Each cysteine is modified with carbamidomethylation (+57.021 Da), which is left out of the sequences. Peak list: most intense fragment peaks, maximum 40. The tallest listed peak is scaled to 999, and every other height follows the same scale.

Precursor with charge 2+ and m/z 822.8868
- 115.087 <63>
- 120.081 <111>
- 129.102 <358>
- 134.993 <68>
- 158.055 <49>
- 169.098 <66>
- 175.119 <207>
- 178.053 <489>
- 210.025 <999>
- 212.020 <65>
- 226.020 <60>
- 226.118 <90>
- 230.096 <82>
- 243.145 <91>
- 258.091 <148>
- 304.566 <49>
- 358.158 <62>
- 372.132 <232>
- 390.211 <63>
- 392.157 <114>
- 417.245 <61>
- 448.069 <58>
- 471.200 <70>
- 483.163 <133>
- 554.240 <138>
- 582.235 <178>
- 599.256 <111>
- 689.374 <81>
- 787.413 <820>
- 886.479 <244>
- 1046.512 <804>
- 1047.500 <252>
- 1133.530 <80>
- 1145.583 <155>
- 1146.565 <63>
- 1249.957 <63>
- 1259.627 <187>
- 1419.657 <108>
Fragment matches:
mz,ion
169.10,PA internal
175.12,y1
226.12,b3
230.10,PC-28 internal
258.09,PC internal
372.13,PCN internal
417.25,y3
471.20,PCNV internal
483.16,b5-17
582.24,b6-17
599.26,b6
787.41,y7
886.48,y8
1046.51,y9
1145.58,y10
1259.63,y11
1419.66,y12
Match: AGPCNVCVPAAMLER
Confidence in the match: almost certain
Chemical formula: C67H113N21O21S3; Monoisotopic mass: 1643.7582 Da; Share of listed intensity explained: 52%; Bond coverage: 8 of 14; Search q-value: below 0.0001; Protein match: Uncharacterized protein (LtaPh_3510000, A0A640KYG1); Species: Leishmania tarentolae; Order not fixed by the main ion series: A1-P3, P9-M12, L13-E14

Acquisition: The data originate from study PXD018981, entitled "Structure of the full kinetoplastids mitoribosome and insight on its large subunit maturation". Species listed for the study: Leishmania tarentolae and Trypanosoma cruzi cruzi. Proteins precipitated in cold ammonium acetate/methanol, digested with trypsin, analysed by nanoLC-MS/MS on a Q Exactive Plus with EASY-nanoLC 1000, label-free. The proteins underwent trypsin digestion.